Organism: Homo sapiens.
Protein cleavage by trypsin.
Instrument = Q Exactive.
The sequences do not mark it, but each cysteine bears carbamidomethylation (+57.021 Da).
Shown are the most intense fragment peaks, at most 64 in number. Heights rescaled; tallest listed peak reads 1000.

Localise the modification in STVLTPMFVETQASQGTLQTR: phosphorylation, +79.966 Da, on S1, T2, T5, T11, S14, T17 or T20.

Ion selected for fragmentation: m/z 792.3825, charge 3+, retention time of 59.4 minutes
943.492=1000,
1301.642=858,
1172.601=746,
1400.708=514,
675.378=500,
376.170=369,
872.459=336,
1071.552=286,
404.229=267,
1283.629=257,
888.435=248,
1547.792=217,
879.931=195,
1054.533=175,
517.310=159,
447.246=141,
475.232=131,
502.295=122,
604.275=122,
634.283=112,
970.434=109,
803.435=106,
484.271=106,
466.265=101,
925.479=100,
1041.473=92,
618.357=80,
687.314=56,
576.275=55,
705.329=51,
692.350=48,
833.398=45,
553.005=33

The modification sits at S14, so the peptide is STVLTPMFVETQAS(ph)QGTLQTR. Fits S14, not T11: y8 at 970.434 and y9 at 1041.473. ion(s): y5 at 618.357, y6 at 675.378 and y7 at 803.435 | fits: S14 | does not fit: T17. Take y3 at 404.229, y4 at 517.310 and y6 at 675.378: this evidence fits S14 and not T20.

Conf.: confident, 99%
Peak annotations: 404.229 -> y3, 517.310 -> y4, 618.357 -> y5, 675.378 -> y6, 803.435 -> y7, 970.434 -> y8, 1041.473 -> y9, 872.459 -> y8-H3PO4, 943.492 -> y9-H3PO4, 1071.552 -> y10-H3PO4, 1172.601 -> y11-H3PO4, 1301.642 -> y12-H3PO4, 1400.708 -> y13-H3PO4, 1547.792 -> y14-H3PO4, 888.435 -> y16-H3PO4 2+, 376.170 -> internal-PMF, 705.329 -> internal-PMFVET